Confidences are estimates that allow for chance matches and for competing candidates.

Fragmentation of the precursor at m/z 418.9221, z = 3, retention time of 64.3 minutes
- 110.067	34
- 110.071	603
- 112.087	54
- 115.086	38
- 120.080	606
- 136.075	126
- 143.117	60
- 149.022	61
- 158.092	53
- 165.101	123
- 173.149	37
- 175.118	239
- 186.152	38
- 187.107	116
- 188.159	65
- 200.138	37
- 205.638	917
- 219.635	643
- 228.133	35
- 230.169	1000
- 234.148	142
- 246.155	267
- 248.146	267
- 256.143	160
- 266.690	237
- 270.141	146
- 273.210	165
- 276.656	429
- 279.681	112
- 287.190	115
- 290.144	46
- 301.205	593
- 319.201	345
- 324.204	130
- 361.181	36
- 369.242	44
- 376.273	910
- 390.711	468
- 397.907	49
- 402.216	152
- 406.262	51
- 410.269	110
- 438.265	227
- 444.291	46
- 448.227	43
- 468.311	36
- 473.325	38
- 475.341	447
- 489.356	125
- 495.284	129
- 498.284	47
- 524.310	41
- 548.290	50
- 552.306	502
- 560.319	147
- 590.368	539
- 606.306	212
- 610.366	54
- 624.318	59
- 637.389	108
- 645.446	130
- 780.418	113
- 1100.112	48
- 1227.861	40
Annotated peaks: 110.071 [imm(H)], 219.635 [b2^2+], 228.133 [int(GGI)], 230.169 [whole tag], 248.146 [b3^2+], 273.210 [a1], 276.656 [b4^2+], 301.205 [b1], 376.273 [y1], 390.711 [b6^2+], 410.269 [a2], 438.265 [b2], 475.341 [y2], 495.284 [b3], 524.310 [a4], 552.306 [b4], 590.368 [y3], 780.418 [b6]
First choice: [TMT6plex]-AHGGIDVK[TMT6plex] [firm]
Mods: a TMT 6/10/11-plex tag on the N-terminus and a TMT 6/10/11-plex tag on K8 | Formula: C50[13C]8H97N13[15N]2O15 | Precursor mass error: -4.2 ppm | Bond coverage: 7 of 7 | Residues the ladder does not order: none

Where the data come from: The study covers Mus musculus and Rattus norvegicus. Proteins were subjected to digestion with trypsin. Instrument = Q Exactive HF.